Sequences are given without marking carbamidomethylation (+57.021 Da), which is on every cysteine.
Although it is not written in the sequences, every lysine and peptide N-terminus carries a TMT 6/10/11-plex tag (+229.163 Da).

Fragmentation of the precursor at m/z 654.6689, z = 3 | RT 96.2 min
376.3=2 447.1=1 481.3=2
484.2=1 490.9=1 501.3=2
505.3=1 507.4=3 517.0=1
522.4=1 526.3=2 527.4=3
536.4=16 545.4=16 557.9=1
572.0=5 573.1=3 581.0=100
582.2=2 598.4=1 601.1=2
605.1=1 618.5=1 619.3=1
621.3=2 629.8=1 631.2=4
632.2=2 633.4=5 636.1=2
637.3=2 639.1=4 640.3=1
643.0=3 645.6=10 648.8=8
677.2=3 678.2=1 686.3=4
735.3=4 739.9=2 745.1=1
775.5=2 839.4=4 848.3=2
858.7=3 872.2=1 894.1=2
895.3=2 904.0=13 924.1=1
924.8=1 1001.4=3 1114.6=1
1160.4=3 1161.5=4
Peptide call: EDVIWELLNHAQEH (prob. 99%)
Monoisotopic mass: 1960.9846 Da
Precursor error: +0.1 ppm
Cleavages seen: 8 of 13
Source protein: Serotransferrin (TF, Q29443)
Position in protein: 283-296
Specificity: one end was not made by the enzyme
Order not shown by the fragments: E1-I4, W5-E6
Labelled peaks:
- 545.4: y9++ or a3+
- 621.3: y5+
- 648.8: precursor-H2O+++
- 686.3: b4+
- 735.3: y6+
- 739.9: b10++
- 775.5: b11++
- 839.4: b12++
- 904.0: b13++
- 1001.4: b6+

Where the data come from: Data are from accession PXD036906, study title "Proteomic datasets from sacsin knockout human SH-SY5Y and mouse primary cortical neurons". The sample was sourced from Mus musculus. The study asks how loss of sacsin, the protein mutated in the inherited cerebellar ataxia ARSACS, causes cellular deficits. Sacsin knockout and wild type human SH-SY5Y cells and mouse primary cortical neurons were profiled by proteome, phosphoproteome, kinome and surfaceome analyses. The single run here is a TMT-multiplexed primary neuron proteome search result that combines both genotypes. The digestion used trypsin. The fragments were produced by CID. Fragment masses are of low resolution, good to about 0.5 m/z.